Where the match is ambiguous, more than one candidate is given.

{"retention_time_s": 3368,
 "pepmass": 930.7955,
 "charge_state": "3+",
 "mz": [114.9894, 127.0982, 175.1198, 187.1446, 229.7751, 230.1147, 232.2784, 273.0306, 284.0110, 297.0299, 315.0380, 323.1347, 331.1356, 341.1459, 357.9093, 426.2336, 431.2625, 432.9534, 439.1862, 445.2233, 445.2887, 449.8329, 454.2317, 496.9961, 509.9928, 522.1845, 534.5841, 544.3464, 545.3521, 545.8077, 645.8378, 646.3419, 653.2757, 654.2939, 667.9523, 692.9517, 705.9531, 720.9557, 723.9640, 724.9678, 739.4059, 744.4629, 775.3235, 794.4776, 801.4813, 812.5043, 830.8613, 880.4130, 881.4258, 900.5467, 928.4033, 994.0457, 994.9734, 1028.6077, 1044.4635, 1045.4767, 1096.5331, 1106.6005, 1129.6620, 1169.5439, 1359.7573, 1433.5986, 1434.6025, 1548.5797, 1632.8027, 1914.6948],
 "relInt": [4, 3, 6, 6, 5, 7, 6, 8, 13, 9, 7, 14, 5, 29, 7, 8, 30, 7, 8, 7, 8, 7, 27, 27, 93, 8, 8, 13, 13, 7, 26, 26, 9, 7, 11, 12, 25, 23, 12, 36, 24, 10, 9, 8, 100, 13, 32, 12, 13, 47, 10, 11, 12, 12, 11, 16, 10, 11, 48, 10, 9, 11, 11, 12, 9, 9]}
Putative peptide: ITNDAREDEMEENLTQVGSILGNLK as its M+1 isotope, 90%
Modified residues: none; Theoretical neutral mass: 2788.3549 Da; Bonds covered: 9 of 24; Protein match: Synaptosomal-associated protein 23 (SNAP23, O00161); Protein's organism: Homo sapiens; Stretches of unproven order: I1-E9, M10-E12, N13-L14, S19-I20, G22-K25
Fragment matches: 187.1446 a2 | 431.2625 y4 | 544.3464 y5 | 545.3521 y5 iso1 | 744.4629 y7 | 801.4813 y8 | 830.8613 b14++ | 900.5467 y9 | 1028.6077 y10 | 1044.4635 b9 | 1129.6620 y11 | 1433.5986 b12 | 1434.6025 b12 iso1

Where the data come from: The sample was obtained from Homo sapiens. The peptides result from digestion with trypsin. MS2 fragmentation method: HCD.